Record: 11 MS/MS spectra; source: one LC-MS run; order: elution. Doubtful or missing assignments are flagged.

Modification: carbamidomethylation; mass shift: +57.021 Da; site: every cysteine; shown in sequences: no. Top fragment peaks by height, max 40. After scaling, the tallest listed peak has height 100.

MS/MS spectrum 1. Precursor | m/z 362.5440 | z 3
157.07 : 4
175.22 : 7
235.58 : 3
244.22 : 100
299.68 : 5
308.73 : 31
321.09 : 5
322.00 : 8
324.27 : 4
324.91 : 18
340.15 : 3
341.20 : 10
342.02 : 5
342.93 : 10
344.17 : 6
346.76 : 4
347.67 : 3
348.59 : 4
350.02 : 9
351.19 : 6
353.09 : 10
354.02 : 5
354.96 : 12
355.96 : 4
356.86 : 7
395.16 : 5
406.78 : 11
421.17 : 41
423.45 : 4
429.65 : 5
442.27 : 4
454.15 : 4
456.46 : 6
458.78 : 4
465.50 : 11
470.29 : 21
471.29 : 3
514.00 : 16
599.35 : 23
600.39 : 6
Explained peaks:
- y1 +R, 175.22
- y4++ +GRV, 244.22
- y5++ +E, 308.73
- y8++ +ALE, 465.50
- b3 +RAL, 341.20
- b4 +E, 470.29
- b5 +E, 599.35
- b7++ +GR, 406.78
- b3-NH3, 324.27
- b4 iso1, 471.29
- b5 iso1, 600.39
Candidate peptides:
- RALEEGRVR [0.99]
Bond coverage: 6 of 8
Neutral mass: 1084.610 Da
Residues the ladder does not order: A2-L3, G6-R7

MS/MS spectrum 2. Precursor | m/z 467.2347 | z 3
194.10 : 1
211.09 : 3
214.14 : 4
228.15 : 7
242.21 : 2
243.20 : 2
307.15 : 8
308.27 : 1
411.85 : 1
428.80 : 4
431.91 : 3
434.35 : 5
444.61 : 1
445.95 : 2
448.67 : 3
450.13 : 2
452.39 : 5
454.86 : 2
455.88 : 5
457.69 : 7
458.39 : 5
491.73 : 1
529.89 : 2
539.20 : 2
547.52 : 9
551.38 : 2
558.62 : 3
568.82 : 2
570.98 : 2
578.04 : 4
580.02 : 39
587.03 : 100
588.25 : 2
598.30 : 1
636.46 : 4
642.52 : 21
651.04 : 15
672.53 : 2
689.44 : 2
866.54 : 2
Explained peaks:
- y2 +CK, 307.15
- y9++, 558.62
- y10++ +G, 587.03
- y11++ +Q, 651.04
- y11+++, 434.35
- b2 +VQ, 228.15
- b10++, 547.52
- b2-NH3, 211.09
Candidate peptides:
- VQGSTLTYKDCK [0.90]
Bond coverage: 4 of 11
Neutral mass: 1398.682 Da
Residues the ladder does not order: S4-D10, C11-K12

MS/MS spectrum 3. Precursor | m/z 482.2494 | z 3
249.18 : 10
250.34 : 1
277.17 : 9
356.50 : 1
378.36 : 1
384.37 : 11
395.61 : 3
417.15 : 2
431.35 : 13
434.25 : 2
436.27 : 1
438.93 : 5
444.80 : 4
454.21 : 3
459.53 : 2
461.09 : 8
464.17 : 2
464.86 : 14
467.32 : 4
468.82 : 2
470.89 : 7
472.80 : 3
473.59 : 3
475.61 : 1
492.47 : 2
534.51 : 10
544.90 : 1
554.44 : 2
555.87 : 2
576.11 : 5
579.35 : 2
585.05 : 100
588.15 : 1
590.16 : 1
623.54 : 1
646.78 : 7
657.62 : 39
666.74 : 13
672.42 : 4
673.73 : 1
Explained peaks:
- y7++, 461.09
- y8++ +F, 534.51
- y9++ +T, 585.05
- y10++ +Y, 666.74
- b2 +IY, 277.17
- b6++, 384.37
- y3-H2O, 417.15
- y10-H2O++, 657.62
- a2, 249.18
Candidate peptides:
- IYTFNQSRYPR [0.90]
Bond coverage: 5 of 10
Neutral mass: 1443.726 Da
Residues the ladder does not order: N5-Q6, S7-R11

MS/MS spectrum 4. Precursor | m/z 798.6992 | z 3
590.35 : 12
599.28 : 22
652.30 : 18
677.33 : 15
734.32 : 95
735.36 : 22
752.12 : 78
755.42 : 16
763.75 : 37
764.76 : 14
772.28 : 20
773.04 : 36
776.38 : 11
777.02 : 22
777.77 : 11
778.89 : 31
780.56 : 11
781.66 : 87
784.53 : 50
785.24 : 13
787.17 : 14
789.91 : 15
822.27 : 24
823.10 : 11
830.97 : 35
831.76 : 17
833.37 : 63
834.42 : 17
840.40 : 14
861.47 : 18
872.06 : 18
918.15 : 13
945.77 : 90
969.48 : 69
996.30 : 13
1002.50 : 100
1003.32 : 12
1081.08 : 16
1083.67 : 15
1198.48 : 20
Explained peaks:
- y16++, 872.06
- b6, 652.30
- b14++, 755.42
- b20++, 1081.08
Candidate peptides:
- DQSHSPASQQDSLQESYGSKSK [0.60]
- something unlisted [0.40]
Neutral mass: 2393.076 Da

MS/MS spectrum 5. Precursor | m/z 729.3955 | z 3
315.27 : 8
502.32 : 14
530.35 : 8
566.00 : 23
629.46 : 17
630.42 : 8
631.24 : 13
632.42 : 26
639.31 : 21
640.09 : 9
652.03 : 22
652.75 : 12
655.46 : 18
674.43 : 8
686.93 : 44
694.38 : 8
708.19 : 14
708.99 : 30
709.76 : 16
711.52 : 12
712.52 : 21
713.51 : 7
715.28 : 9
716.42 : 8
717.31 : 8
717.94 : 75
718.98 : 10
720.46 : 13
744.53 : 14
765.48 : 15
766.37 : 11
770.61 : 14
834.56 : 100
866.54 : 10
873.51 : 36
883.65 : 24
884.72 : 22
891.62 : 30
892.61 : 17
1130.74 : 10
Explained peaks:
- y4, 530.35
- y5 +V, 629.46
- y5++, 315.27
- y6 +D, 744.53
- y7 +F, 891.62
- y11++, 652.03
- y12++ +N, 708.99
- y13++ +I, 765.48
- y15++ +VH, 883.65
- y16+++ +K, 632.42
- b6, 770.61
- y7-H2O, 873.51
- b4-H2O, 502.32
- b7-H2O, 866.54
- b5-H2O or b11-H2O++, 639.31
- y5 iso1, 630.42
- y7 iso1, 892.61
Candidate peptides:
- EYKVHINPNSLFDVQVKR [0.99]
Bond coverage: 9 of 17
Neutral mass: 2185.165 Da
Residues the ladder does not order: E1-Y2, V4-H5, P8-L11, Q15-R18

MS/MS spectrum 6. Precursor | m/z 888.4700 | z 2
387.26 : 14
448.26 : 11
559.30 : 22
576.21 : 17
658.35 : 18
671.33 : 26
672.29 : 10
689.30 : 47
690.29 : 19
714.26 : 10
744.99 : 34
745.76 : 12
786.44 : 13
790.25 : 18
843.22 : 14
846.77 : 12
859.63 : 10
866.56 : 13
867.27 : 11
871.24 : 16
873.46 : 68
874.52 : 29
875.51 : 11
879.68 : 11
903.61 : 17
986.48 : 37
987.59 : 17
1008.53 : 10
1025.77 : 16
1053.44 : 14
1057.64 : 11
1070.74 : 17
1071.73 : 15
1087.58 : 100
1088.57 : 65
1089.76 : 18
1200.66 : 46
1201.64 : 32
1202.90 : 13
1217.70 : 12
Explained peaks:
- y3 +VLR, 387.26
- y5 +GD, 559.30
- y6 +V, 658.35
- y7 +Q, 786.44
- y8 +S, 873.46
- y9 +L, 986.48
- y10 +T, 1087.58
- y11 +I, 1200.66
- b4, 448.26
- b5 +K, 576.21
- b6 +I, 689.30
- b7 +T, 790.25
- b11, 1217.70
- b6-H2O, 671.33
- y13++ or b14++, 744.99
- prec-H2O++, 879.68
- b6 iso1, 690.29
- y8 iso1, 874.52
- y9 iso1, 987.59
- y10 iso1, 1088.57
- y11 iso1, 1201.64
Candidate peptides:
- TGECKITLSQVGDVLR [0.99]
Bond coverage: 9 of 15
Neutral mass: 1774.925 Da
Residues the ladder does not order: T1-C4, G12-D13, V14-R16

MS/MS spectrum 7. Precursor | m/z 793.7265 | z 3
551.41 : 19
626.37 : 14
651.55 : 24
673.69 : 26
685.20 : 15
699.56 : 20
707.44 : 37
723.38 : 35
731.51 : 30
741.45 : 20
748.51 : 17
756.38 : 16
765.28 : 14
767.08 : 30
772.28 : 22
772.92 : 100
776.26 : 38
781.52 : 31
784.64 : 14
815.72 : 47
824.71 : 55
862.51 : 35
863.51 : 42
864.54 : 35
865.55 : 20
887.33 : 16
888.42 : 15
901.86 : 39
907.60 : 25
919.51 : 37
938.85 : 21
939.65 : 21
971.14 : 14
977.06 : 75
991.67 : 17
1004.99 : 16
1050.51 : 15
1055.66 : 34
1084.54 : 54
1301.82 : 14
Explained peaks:
- y5, 551.41
- y7 +GV, 707.44
- y9 +SL, 907.60
- y12++ +YM(+15.99)K, 673.69
- y19+++, 723.38
- y20+++ +V, 756.38
- b8, 919.51
Candidate peptides:
- LVDSKNFDDYM(+15.99)KSLGVGFATR [0.90]
Bond coverage: 7 of 20
Neutral mass: 2378.158 Da
Residues the ladder does not order: D3-D8, Y10-K12, S13-L14, G15-V16, G17-R21

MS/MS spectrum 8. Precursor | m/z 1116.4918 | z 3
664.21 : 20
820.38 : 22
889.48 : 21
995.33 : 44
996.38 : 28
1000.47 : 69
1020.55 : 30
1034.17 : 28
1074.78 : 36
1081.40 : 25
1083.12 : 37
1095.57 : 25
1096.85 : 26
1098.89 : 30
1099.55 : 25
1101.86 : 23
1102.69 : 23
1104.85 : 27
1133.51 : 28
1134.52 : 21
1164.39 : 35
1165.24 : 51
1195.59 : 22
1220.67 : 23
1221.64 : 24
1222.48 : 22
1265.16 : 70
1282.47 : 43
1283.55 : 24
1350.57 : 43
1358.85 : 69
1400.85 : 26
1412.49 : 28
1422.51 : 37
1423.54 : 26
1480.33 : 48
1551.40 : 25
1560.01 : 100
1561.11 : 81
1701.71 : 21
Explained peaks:
- y5, 664.21
- y8 +TTE, 995.33
- y10 +AE, 1195.59
- y11 +S, 1282.47
- y20++, 1164.39
- y24++, 1422.51
- y26++ +CD, 1560.01
- y27+++ +K, 1083.12
- b6, 820.38
- b8 +SI, 1020.55
- b9 +I, 1133.51
- b10 +S, 1220.67
- b25++, 1480.33
- y8 iso1, 996.38
- b9 iso1, 1134.52
- y11 iso1, 1283.55
Candidate peptides:
- TKCDEWSIISEGKIECESAETTEDCIEK [0.90]
Bond coverage: 12 of 27
Neutral mass: 3346.454 Da
Residues the ladder does not order: C3-D4, E5-W6, S7-I8, E11-E17, A19-E20, T21-E23, D24-C25, I26-K28

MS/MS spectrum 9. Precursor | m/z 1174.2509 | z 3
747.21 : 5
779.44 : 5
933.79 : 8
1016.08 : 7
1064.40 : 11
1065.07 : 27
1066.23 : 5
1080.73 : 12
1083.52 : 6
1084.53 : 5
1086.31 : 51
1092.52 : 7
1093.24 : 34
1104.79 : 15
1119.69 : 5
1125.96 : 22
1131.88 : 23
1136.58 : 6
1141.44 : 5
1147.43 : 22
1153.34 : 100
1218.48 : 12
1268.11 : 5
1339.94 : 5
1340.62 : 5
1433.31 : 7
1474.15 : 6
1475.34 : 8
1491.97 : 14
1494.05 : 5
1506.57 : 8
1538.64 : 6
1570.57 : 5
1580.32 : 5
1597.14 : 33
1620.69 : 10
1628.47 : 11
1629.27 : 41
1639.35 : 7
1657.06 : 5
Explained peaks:
- y11, 1080.73
- y18++, 933.79
- y20++ +YV, 1065.07
- y21++ +G, 1093.24
- y23++ +HL, 1218.48
- y25++ +NE, 1339.94
- y27++ +M(+15.99)W, 1506.57
- y29++ +PF, 1628.47
- y30+++ +H, 1131.88
- b13-H2O, 1538.64
- b30-H2O++, 1629.27
- y29+++ or b9, 1086.31
- b31+++ or y30-H2O+++, 1125.96
- y15 or b27++, 1491.97
Candidate peptides:
- AGHPFM(+15.99)WNEHLGYVLTCPSNLGTGLRGGVHVK [0.90]
Bond coverage: 9 of 31
Neutral mass: 3519.731 Da
Residues the ladder does not order: A1-G2, P4-F5, M6-W7, N8-E9, H10-L11, Y13-V14, L15-L21, G22-K32

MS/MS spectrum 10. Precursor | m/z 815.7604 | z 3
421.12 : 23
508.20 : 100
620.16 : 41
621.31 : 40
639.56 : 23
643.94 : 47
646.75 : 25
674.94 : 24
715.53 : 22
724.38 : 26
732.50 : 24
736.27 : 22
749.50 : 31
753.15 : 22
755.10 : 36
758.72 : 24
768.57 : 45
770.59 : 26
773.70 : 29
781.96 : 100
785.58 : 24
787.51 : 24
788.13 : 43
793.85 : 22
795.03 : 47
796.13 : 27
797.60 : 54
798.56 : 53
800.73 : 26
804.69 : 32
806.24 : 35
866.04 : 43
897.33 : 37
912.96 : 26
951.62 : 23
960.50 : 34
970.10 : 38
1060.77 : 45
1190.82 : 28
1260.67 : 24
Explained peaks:
- y3 +FVR, 421.12
- y4 +S, 508.20
- y6 +FL, 768.57
- y7 +E, 897.33
- y8 +Y, 1060.77
- y10 +AE, 1260.67
- y12++ +QQ, 758.72
- y14++ +TL, 866.04
- b7, 715.53
- b16++, 912.96
Candidate peptides:
- AVKESTVTLQQAEYEFLSFVR [0.90]
Bond coverage: 9 of 20
Neutral mass: 2444.259 Da
Residues the ladder does not order: A1-V7, T8-L9, A12-E13, F19-R21

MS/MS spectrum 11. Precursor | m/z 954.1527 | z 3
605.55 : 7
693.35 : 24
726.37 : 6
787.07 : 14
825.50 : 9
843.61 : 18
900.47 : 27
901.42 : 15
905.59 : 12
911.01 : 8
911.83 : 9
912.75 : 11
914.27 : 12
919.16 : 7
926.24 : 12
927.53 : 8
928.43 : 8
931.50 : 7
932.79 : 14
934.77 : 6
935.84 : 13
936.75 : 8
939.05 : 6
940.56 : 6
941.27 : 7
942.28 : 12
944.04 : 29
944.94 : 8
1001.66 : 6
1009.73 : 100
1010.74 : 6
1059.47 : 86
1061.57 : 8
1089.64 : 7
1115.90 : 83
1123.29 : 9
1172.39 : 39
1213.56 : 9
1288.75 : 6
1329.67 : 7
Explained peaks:
- y11++, 605.55
- y14++ +YSL, 787.07
- y16++ +NL, 900.47
- y17++ +S, 944.04
- y18++ +M, 1009.73
- y19++ +V, 1059.47
- y20++ +L, 1115.90
- y21++ +L, 1172.39
- y24++ +SDL, 1329.67
- b10, 1061.57
- b12 +NL, 1288.75
- b17++, 919.16
- b8-H2O, 825.50
- y15++ or b8, 843.61
Candidate peptides:
- TTSDLLLVMSNLYSLNAGSLTM(+15.99)SEKR [0.90]
Bond coverage: 10 of 25
Neutral mass: 2859.436 Da
Residues the ladder does not order: S3-L5, N11-L12, Y13-L15, N16-A17, G18-R26

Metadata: The sample derives from Mus musculus. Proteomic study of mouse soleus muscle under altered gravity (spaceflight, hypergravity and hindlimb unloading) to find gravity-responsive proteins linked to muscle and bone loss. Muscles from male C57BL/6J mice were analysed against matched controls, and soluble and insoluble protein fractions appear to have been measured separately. Soleus muscle proteins, apparently split into soluble and insoluble fractions, tryptic digestion, LC-MS/MS data-dependent acquisition on LTQ Orbitrap Elite; Mascot search against UniProt, 1% FDR; label-free quantification in Progenesis. Recorded for this sample: strain: C57BL/6J; material: soleus muscle; treatment: hypergravity. Proteolysis was carried out with trypsin. Data acquired on LTQ Orbitrap Elite. Expect fragment mass errors of up to 0.5 m/z.